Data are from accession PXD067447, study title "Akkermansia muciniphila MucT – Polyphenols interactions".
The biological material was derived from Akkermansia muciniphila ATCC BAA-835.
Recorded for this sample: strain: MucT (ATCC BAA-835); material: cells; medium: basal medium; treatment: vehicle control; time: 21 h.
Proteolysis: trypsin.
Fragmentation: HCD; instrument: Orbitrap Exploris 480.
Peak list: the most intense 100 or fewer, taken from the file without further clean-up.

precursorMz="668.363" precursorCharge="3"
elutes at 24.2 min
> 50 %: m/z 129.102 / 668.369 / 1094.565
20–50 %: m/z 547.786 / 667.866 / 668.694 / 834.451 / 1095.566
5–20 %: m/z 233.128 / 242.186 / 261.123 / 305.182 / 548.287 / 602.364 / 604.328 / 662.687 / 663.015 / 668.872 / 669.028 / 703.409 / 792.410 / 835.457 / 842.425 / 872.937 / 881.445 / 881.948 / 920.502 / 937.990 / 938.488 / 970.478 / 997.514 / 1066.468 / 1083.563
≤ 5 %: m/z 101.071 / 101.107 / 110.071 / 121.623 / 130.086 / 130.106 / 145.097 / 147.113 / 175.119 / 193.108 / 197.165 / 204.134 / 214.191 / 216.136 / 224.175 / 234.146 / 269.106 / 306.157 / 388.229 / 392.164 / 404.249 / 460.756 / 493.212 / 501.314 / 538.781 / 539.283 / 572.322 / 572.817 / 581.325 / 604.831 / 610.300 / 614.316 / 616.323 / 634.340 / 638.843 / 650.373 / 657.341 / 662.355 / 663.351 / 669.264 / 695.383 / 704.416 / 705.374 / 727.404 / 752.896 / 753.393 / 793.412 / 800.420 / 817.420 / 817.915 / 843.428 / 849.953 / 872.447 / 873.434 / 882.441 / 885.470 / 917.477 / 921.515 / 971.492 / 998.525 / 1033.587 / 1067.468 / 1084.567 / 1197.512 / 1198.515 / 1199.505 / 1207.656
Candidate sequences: {"KLQEDIDQIKSATEVASK": 0.99}
PTMs: none
Formula: C85H147N23O32
Share of listed intensity explained: 32%
Fragment annotation:
ion	m/z
immonium Q	101.071
a1	101.107
y1-H2O	129.102
y1-NH3	130.086
y1-H2O isotope	130.106
y1	147.113
a2	214.191
y2-H2O	216.136
b2-H2O	224.175
y2	234.146
b2	242.186
y3	305.182
y4	404.249
y9²⁺	460.756
y11-H2O²⁺	572.322
y11-NH3²⁺	572.817
y11²⁺	581.325
b5	614.316
y6-H2O	616.323
y6	634.340
y12²⁺	638.843
parent-H2O³⁺	662.355
parent-NH3³⁺	662.687
parent-NH3³⁺ isotope	663.015
parent-NH3³⁺ 2nd isotope	663.351
y13²⁺	695.383
y7	705.374
b6	727.404
y14²⁺	752.896
y14²⁺ isotope	753.393
y8	792.410
y8 isotope	793.412
b14²⁺	800.420
y15²⁺	817.420
y15²⁺ isotope	817.915
b7	842.425
b7 isotope	843.428
b15²⁺	849.953
y16-H2O²⁺	872.447
y16-NH3²⁺	872.937
y16-NH3²⁺ isotope	873.434
y16²⁺	881.445
y16²⁺ isotope	881.948
y16²⁺ 2nd isotope	882.441
b16²⁺	885.470
y9	920.502
y17²⁺	937.990
y17²⁺ isotope	938.488
b8	970.478
y10	1033.587
b9	1083.563
b9 isotope	1084.567
Probable second peptide in the scan: KIPYMTTIAAAR, 2+, precursor 668.38. Ions: y1 175.119, y4 388.229, y5 501.314, y6 602.364, y7 703.409, y8 834.451, y9 997.514, y10 1094.565, y11 1207.656